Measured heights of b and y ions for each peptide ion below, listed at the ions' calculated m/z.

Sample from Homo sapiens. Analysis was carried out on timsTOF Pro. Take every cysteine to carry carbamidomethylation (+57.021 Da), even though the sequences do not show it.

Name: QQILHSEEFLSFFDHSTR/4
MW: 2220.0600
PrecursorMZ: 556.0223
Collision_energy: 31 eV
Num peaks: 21
250.632 77 y4^2+
276.167 23 y2
308.146 29 y5^2+
363.199 56 y3
381.680 100 y6^2+
455.214 40 y7^2+
483.238 31 b8^2+
483.293 49 b4
498.730 30 y8^2+
500.258 97 y4
555.272 37 y9^2+
556.772 22 b9^2+
615.284 64 y5
628.807 14 y10^2+
707.383 13 b6
762.353 48 y6
801.365 26 y13^2+
909.421 34 y7
996.453 43 y8
1109.537 28 y9
1385.648 13 y11

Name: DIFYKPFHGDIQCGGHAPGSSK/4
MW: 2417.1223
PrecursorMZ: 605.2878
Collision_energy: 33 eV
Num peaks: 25
229.118 8 b2
238.129 55 y5^2+
321.177 48 y3
376.187 86 b3
378.198 44 y4
456.237 44 b7^2+
475.251 100 y5
479.214 32 y10^2+
539.250 14 b4
546.288 47 y6
553.277 55 b9^2+
599.785 31 y12^2+
657.299 61 y13^2+
667.332 7 b11^2+
683.347 8 y7
685.810 31 y14^2+
740.369 47 y8
754.339 75 y15^2+
797.390 40 y9
827.873 34 y16^2+
876.400 41 y17^2+
957.421 22 y10
1085.479 16 y11
1105.547 19 b9
1333.658 7 b11

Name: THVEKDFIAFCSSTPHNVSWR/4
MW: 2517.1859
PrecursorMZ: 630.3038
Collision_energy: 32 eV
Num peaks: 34
239.114 40 b2
331.174 11 y5^2+
338.182 20 b3
355.677 32 b6^2+
361.198 7 y2
399.704 39 y6^2+
429.211 25 b7^2+
448.230 100 y3
467.225 22 b4
485.753 24 b8^2+
498.754 26 y8^2+
521.272 23 b9^2+
542.270 29 y9^2+
547.299 8 y4
585.786 39 y10^2+
594.806 10 b10^2+
595.320 15 b5
661.342 25 y5
665.802 29 y11^2+
710.347 22 b6
739.336 38 y12^2+
774.854 38 y13^2+
798.401 43 y6
831.396 20 y14^2+
857.415 19 b7
895.453 52 y7
970.499 17 b8
986.455 14 b17^2+
996.501 11 y8
1026.491 4 y17^2+
1041.536 15 b9
1083.533 5 y9
1170.565 15 y10
1330.596 9 y11

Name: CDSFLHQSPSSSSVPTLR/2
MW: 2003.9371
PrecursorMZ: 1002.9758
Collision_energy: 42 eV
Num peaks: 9
486.303 100 y4
510.165 67 b4
672.404 93 y6
760.308 39 b6
888.367 17 b7
933.500 51 y9
975.399 46 b8
1030.553 49 y10
1117.585 65 y11

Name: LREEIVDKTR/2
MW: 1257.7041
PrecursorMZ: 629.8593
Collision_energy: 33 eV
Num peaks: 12
404.262 100 y3
519.289 88 y4
528.278 38 b4
618.357 59 y5
641.362 9 b5
731.441 38 y6
740.430 42 b6
855.457 18 b7
860.484 10 y7
983.552 44 b8
989.526 48 y8
1084.600 30 b9